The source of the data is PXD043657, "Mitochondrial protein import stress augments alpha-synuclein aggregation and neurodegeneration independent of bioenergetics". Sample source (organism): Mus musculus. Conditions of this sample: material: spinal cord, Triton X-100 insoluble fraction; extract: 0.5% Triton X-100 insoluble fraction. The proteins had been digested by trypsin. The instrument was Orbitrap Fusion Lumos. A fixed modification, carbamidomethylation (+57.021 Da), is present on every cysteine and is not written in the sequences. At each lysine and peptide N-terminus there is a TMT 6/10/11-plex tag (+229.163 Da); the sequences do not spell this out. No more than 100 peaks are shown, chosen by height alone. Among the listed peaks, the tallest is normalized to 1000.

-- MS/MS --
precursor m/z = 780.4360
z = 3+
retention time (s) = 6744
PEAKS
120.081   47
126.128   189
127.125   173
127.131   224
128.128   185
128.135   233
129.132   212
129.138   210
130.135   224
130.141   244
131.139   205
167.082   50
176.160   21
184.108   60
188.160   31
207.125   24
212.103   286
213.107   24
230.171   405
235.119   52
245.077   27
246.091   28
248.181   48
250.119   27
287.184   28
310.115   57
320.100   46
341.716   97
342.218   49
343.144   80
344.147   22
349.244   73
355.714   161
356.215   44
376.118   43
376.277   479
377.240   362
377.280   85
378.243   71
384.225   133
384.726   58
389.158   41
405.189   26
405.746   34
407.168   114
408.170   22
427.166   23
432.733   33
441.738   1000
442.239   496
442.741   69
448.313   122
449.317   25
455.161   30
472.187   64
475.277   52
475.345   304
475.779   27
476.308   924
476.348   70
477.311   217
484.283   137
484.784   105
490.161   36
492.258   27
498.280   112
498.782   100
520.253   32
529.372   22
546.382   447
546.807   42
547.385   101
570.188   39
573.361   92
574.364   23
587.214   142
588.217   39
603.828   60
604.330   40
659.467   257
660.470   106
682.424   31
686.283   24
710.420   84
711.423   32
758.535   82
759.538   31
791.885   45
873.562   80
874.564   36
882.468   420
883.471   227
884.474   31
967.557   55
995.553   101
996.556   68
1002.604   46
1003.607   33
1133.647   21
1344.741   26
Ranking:
- FVPHGDIPNMEDVLAVK (firm, 99%)
PTMs: only the fixed ones
Theoretical neutral mass: 2338.2761 Da
Intensity explained: 92%
Backbone bonds with an ion: 16 of 16
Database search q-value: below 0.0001
Organism: Mus musculus
Neutral mass: 2338.286 Da
Annotated peaks: b6^2 (441.738), b2 (476.308), b6^2 iso1 (442.239), y1 (376.277), y3 (546.382), b6 (882.468), cleaved tag (230.171), b1 (377.240), y2 (475.345), PN internal (212.103), y4 (659.467), tag reporter (130.141), tag reporter (128.135), b6 iso1 (883.471), tag reporter (127.131), tag reporter (130.135), b2 iso1 (477.311), tag reporter (129.132), tag reporter (129.138), tag reporter (131.139), tag reporter (126.128), tag reporter (128.128), tag reporter (127.125), b4^2 (355.714), PNMED internal (587.214), b5^2 (384.225), a2 (448.313), PHGD internal (407.168), b7^2 (498.280), y4 iso1 (660.470), y3 iso1 (547.385), b7 (995.553), b7^2 iso1 (498.782), b3 (573.361), y1 iso1 (377.280), b4 (710.420), y5 (758.535), y6 (873.562), PNM internal (343.144), a1 (349.244), b1 iso1 (378.243), y2 iso1 (476.348), b6^2 iso2 (442.741), b7 iso1 (996.556), PNME internal (472.187), b9^2 (603.828), PN-CO internal (184.108), b5^2 iso1 (384.726), HGD internal (310.115), a7 (967.557), PH internal (235.119), immonium F (120.081), y7 (1002.604), b4^2 iso1 (356.215), MED internal (376.118), b8^2 (546.807), b9^2 iso1 (604.330), PNMED internal iso1 (588.217), NMED internal (490.161), y6 iso1 (874.564), y7 iso1 (1003.607), b6-H2O^2 (432.733), PHGDI internal (520.253), b4 iso1 (711.423), b6 iso2 (884.474), a4 (682.424), y5 iso1 (759.538), NM internal (246.091), ED internal (245.077), y10 (1344.741), a2 iso1 (449.317), PN internal iso1 (213.107), PNMEDV internal (686.283), PH-CO internal (207.125), b3 iso1 (574.364), PHGD internal iso1 (408.170), EDV internal (344.147), y8 (1133.647)